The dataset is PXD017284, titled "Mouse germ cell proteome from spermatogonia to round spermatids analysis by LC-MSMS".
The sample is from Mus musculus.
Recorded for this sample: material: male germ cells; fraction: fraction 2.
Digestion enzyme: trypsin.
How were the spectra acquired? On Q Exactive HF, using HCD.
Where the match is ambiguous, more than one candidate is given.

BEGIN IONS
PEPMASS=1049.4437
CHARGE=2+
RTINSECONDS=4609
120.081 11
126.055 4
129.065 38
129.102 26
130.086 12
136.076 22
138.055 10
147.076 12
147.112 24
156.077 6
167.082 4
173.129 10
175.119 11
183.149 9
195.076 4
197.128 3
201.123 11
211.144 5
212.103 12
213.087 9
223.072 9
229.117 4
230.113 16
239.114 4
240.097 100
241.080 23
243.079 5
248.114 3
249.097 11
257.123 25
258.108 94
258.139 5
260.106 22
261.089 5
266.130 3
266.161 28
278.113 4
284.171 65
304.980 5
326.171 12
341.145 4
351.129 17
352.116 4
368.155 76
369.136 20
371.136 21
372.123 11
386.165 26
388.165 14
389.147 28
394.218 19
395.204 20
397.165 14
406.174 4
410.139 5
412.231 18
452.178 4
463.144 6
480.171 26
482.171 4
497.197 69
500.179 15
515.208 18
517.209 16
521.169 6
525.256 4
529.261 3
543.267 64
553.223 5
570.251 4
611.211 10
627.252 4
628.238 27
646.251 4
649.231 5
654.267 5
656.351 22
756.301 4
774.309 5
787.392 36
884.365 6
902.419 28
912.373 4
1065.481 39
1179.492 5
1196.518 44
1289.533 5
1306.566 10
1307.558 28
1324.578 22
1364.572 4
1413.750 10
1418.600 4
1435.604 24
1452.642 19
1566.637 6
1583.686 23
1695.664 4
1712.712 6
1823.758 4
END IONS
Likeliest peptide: EQQEMQQMYDMIMQHK
Confidence: 0.99
Alternatives: none
Explained intensity: 76% | Bond coverage: 14 of 15 | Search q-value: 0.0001 | Species: Mus musculus | Observed mass: 2096.873 Da | Residues the ladder does not order: E1-Q2
Fragment ions: 129.10 -> y1-H2O, 130.09 -> y1-NH3, 136.08 -> imm Y, 147.11 -> y1, 230.11 -> a2, 240.10 -> b2-H2O, 241.08 -> b2-NH3, 243.08 -> internal-EM-H2O, 257.12 -> internal-QQ, 258.11 -> b2, 260.11 -> internal-MQ, 261.09 -> internal-EM, 266.16 -> y2-H2O, 284.17 -> y2, 368.16 -> b3-H2O, 369.14 -> b3-NH3, 371.14 -> internal-QEM-H2O, 386.17 -> b3, 388.17 -> internal-MQQ, 389.15 -> internal-QEM, 394.22 -> y3-H2O, 395.20 -> y3-NH3, 397.17 -> internal-MQH, 410.14 -> internal-MYD, 412.23 -> y3, 497.20 -> b4-H2O, 515.21 -> b4, 517.21 -> internal-QQEM, 525.26 -> y4-H2O, 543.27 -> y4, 628.24 -> b5-H2O, 646.25 -> b5, 656.35 -> y5, 756.30 -> b6-H2O, 774.31 -> b6, 787.39 -> y6, 902.42 -> y7, 912.37 -> y14-NH3^2, 1065.48 -> y8, 1179.49 -> y9-NH3, 1196.52 -> y9, 1306.57 -> y10-H2O, 1307.56 -> y10-NH3, 1324.58 -> y10, 1435.60 -> y11-NH3, 1452.64 -> y11, 1566.64 -> y12-NH3, 1583.69 -> y12, 1712.71 -> y13, 1823.76 -> y14-NH3